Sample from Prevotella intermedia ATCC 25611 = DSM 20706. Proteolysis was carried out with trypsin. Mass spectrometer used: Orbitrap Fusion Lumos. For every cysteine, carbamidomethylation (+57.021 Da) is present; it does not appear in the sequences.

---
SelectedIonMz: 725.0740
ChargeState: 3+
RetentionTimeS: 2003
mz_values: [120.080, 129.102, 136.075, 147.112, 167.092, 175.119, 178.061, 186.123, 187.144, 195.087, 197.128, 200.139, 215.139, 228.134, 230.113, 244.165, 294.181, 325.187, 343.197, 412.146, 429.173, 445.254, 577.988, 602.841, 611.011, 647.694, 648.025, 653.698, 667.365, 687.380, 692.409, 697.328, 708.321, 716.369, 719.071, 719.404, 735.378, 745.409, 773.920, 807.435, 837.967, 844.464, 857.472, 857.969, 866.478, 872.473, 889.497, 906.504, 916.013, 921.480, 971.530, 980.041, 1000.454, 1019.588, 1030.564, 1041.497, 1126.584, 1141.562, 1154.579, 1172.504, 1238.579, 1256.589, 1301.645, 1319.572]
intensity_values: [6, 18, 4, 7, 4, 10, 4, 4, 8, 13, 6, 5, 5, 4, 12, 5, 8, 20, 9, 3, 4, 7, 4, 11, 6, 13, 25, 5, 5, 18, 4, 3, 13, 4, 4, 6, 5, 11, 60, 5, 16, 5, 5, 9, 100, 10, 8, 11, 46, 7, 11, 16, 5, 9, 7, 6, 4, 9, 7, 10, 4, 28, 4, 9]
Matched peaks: y1 at 175.12; y7 at 889.50; y10^2 at 602.84; y11^2 at 667.37; y13^2 at 745.41; y14^2 at 773.92; y15^2 at 837.97; y16^2 at 866.48; y17^2 at 916.01; y17^3 at 611.01; y18^2 at 980.04; y18^3 at 653.70; y19^2 at 1030.56; y19^3 at 687.38; b2 at 215.14; b3 at 343.20; y7-NH3 at 872.47; y16-H2O^2 at 857.47; y16-NH3^2 at 857.97; y18-NH3^2 at 971.53; b2-H2O at 197.13; b3-H2O at 325.19; a2 at 187.14; parent-H2O^3 at 719.07; parent-NH3^3 at 719.40; int GK at 186.12; int QV-CO at 200.14; int QV at 228.13; int TQ at 230.11; imm. F at 120.08
Proposed peptide: ITQVGKGGVETLTPISFNRR
Probability correct: 0.99
Matched intensity: 62%
Measured neutral mass: 2172.200 Da
Residues the ladder does not order: G8-V9, T11-T13, P14-R19
Likely co-fragmented peptide: AGDNALVDREIFK (2+), giving y1 at 147.11; y2 at 294.18; b5 at 429.17; y5 at 692.41; y6 at 807.44; y7 at 906.50; y8 at 1019.59; b10 at 1041.50; b11 at 1154.58; b12 at 1301.65